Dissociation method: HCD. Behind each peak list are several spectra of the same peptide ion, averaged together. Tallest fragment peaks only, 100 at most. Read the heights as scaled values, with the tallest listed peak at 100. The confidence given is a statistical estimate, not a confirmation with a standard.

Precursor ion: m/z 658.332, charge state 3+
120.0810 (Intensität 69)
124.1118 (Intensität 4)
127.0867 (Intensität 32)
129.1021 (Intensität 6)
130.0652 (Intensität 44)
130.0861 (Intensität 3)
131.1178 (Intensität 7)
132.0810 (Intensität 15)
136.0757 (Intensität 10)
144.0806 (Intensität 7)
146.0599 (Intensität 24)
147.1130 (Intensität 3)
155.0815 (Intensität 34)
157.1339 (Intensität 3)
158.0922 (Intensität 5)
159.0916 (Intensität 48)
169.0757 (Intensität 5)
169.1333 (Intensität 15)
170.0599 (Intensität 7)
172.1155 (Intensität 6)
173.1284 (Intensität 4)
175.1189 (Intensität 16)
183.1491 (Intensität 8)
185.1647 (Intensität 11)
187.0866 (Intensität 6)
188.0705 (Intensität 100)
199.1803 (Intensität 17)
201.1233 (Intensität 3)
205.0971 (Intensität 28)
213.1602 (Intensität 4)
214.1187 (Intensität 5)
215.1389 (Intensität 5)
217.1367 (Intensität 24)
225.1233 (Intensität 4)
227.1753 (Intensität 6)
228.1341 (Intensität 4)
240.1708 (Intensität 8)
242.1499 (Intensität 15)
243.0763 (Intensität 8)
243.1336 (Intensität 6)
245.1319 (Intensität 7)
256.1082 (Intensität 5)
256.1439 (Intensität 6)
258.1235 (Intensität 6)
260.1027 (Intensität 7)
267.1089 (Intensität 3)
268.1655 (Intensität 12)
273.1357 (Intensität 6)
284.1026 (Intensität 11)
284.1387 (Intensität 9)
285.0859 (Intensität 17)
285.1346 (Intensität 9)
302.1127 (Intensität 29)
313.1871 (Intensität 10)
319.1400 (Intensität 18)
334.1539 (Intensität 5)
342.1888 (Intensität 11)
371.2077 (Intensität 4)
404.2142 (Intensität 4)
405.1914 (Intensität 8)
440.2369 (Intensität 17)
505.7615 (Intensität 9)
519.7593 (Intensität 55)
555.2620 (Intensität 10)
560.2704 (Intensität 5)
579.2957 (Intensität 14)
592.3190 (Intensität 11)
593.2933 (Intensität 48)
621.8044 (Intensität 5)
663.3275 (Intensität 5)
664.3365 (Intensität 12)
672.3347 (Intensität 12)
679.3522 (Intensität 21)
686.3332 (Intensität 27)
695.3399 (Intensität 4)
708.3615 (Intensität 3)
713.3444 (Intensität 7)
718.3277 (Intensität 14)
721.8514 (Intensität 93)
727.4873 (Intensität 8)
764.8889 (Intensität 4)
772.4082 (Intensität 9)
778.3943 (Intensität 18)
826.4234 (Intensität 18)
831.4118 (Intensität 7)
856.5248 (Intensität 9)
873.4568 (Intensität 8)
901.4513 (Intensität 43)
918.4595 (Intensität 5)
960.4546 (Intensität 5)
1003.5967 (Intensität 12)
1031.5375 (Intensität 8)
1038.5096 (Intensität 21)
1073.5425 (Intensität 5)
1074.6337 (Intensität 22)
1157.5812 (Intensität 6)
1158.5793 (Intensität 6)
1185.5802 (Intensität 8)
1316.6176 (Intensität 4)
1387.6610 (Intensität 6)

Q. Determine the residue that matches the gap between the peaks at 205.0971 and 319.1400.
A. Subtraction gives 114.0429, which matches the residue mass of asparagine (N) (114.0429).

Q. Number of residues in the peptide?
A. Peptide length = 16 residues.

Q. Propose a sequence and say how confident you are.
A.
1. NARPGYLEHFWALVNW	confident, 99%

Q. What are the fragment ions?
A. 120.0810 = immonium F | 136.0757 = immonium Y | 158.0922 = a2 | 159.0916 = immonium W | 187.0866 = y1-H2O | 205.0971 = y1 | 302.1127 = y2-NH3 | 319.1400 = y2 | 342.1888 = b3 | 371.2077 = internal WAL | 405.1914 = internal FWA | 519.7593 = b9++ | 560.2704 = internal PGYLE | 593.2933 = b10++ | 686.3332 = b11++ | 713.3444 = b12-NH3++ | 721.8514 = b12++ | 772.4082 = b7 | 778.3943 = b13++ | 873.4568 = a8 | 901.4513 = b8 | 1038.5096 = b9 | 1157.5812 = a10 | 1158.5793 = a10 isotope | 1185.5802 = b10